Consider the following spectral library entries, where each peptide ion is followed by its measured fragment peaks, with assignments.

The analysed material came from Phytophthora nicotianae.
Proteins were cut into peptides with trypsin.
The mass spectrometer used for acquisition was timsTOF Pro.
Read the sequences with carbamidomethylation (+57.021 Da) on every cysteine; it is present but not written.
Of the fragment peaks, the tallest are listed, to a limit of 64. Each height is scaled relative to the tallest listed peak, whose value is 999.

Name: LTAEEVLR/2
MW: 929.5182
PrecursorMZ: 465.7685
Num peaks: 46
215.143 16 b_2
288.203 11 y_2
340.113 12
383.156 18
387.272 14 y_3
389.199 13
391.721 18
413.234 15
426.248 15
432.177 15
442.764 20
453.247 27
456.770 17 p-H2O^2+
471.247 26 internal-EEVL
481.275 13
498.301 11 y_4-H2O
516.318 123 y_4
607.350 13
616.364 28
618.404 31
627.353 47 y_5-H2O
643.331 14 b_6
645.366 339 y_5
652.309 13
656.351 28
660.410 23
669.409 16
672.313 23
698.382 39 y_6-H2O
709.374 12
716.394 999 y_6
728.334 12
731.389 75
756.387 12
769.518 16
782.427 15
800.454 45
806.441 13
816.410 21
817.445 622 y_7
819.449 20
820.358 17
822.996 18
827.434 48
829.454 27
930.546 42
Match probability: 99%

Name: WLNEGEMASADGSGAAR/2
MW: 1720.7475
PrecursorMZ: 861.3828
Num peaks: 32
414.217 12 b_3
518.272 23 y_6
543.256 27 b_4
619.307 63
633.306 17 y_7
704.341 25 y_8
706.341 158
729.326 29 b_6
768.842 14
791.370 59 y_9
792.272 19
819.423 95
844.374 11
852.378 14 p-H2O^2+
852.873 57 p-NH3^2+
877.387 12
905.350 33
915.397 16
931.404 11 b_8
932.527 49
993.452 33 y_11
1000.427 28 b_9-H2O
1018.440 78 b_9
1087.458 20
1105.463 13 y_12-NH3
1179.522 40 y_13
1422.607 75 y_15
1496.684 15
1500.644 11
1695.793 20
1705.753 178
1722.765 999
Match probability: 99%

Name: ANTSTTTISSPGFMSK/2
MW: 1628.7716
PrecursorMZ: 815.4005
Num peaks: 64
242.104 41
320.139 61
356.175 87
365.187 72 y_3
428.214 59
439.199 56
442.272 51
457.206 92 b_5-H2O
475.220 45 b_5
513.322 65
516.309 47
524.209 52
541.244 77
545.246 39
558.253 140 b_6-H2O
570.283 71
576.310 59
606.293 57
612.335 66
623.291 68
641.294 201
649.304 70 y_6-NH3
659.302 277 b_7-H2O
666.330 514 y_6
710.317 69
711.430 64
723.344 157
746.327 64
753.366 567 y_7
755.371 92
762.363 64
766.373 54
772.390 174 b_8-H2O
779.380 50
789.397 158
797.888 82
808.376 87
823.351 63
840.396 999 y_8
842.398 88
842.476 50
860.430 40
877.431 52 b_9
911.410 54
922.427 60
943.475 49
946.461 75 b_10-H2O
953.481 454 y_9
1021.488 79
1054.529 303 y_10
1101.624 46
1155.586 404 y_11
1238.616 42 y_12-H2O
1256.633 133 y_12
1308.652 49
1344.665 39
1575.743 93
1579.792 153
1593.765 407
1611.772 273
1628.779 532
1629.782 600 p
1631.130 135
1632.818 831
Match probability: 99%

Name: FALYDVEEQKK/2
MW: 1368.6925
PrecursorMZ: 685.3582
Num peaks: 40
219.114 29 b_2
249.162 11
287.178 10
330.204 10
332.202 56 b_3
392.185 23 internal-LYD
403.287 14
467.263 19
491.249 31
495.264 12 b_4
532.313 63 y_4
577.809 15
601.249 21
610.301 16
611.294 30
636.243 13
661.355 139 y_5
682.376 14
709.362 18 b_6
729.348 14
732.329 11
760.425 249 y_6
764.307 33
838.400 31 b_7
857.426 25
859.438 12
875.453 441 y_7
1020.520 10
1022.529 11
1038.515 558 y_8
1047.476 11
1077.532 11
1134.578 15 y_9-NH3
1151.594 377 y_9
1222.644 214 y_10
1287.688 16
1307.812 55
1352.690 32
1369.707 999 p
1373.428 10
Match probability: 99%